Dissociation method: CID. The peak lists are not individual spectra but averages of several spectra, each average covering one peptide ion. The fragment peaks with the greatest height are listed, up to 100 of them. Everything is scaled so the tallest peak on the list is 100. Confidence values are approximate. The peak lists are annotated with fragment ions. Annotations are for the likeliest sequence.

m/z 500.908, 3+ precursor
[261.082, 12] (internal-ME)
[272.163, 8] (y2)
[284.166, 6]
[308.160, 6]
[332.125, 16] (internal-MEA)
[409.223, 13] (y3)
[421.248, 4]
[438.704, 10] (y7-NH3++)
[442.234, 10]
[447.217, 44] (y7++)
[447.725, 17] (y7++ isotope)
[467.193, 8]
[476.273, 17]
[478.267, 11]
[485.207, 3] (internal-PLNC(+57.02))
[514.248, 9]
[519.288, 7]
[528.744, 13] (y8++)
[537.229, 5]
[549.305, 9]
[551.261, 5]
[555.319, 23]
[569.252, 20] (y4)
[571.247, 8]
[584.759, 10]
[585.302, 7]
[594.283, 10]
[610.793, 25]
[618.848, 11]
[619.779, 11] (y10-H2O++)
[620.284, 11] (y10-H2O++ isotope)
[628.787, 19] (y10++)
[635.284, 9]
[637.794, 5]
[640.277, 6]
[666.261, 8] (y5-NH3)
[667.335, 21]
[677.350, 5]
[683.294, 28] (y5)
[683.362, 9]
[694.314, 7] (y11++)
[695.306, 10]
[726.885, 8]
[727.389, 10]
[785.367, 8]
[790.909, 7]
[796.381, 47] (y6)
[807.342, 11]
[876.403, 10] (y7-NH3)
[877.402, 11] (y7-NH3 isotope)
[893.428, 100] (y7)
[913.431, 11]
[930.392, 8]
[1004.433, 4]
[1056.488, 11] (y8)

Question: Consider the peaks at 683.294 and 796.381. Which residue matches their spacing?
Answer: Peak-to-peak difference 113.087; matches leucine or isoleucine (L/I), residue mass 113.084.

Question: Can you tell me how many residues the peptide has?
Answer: Number of residues: 12.

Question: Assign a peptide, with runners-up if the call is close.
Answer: LMEAYPLNC(+57.02)HPR
Match confidence: 99%
Other candidates: nothing close

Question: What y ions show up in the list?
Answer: y2, y3, y4, y5, y6, y7, y8, y10 and y11.

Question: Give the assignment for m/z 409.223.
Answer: m/z 409.223 is identified as y3, representing the last 3 residues (HPR), charge 1+.

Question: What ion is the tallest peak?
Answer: m/z 893.428, ion y7, the last 7 residues (PLNCHPR), charge 1+.